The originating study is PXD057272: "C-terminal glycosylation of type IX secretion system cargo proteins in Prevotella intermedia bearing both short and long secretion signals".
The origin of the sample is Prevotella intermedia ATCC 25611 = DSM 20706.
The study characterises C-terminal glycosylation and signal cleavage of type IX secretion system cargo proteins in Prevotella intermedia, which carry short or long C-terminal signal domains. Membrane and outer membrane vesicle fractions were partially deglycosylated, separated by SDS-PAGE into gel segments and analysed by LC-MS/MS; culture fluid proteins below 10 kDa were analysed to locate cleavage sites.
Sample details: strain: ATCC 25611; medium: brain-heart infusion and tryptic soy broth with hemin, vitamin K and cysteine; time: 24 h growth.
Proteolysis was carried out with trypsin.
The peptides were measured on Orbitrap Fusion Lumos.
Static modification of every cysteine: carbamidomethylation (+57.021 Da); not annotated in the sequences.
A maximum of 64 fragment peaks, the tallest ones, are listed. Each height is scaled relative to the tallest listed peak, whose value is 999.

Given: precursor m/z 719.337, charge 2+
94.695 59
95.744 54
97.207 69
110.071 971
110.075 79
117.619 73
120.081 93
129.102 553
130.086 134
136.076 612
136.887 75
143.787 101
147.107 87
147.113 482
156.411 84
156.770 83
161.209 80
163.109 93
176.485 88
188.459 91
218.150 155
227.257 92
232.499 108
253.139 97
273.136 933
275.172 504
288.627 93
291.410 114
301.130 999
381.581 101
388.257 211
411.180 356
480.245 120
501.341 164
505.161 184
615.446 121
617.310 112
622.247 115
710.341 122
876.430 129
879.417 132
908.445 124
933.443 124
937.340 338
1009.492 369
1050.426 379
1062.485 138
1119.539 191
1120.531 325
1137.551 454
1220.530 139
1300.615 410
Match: HYQTM[Dioxidation]EDLLGAK, fair
Measured neutral mass: 1436.659 Da
What each peak is: [(110.071, "immonium H"), (129.102, "y1-H2O"), (130.086, "y1-NH3"), (136.076, "immonium Y"), (147.113, "y1"), (218.150, "y2"), (273.136, "a2"), (275.172, "y3"), (301.130, "b2"), (388.257, "y4"), (411.180, "b3-H2O"), (501.341, "y5"), (710.341, "precursor-H2O^2"), (908.445, "y8"), (937.340, "b7"), (1009.492, "y9"), (1050.426, "b8"), (1119.539, "y10-H2O"), (1120.531, "y10-NH3"), (1137.551, "y10"), (1220.530, "b10"), (1300.615, "y11")]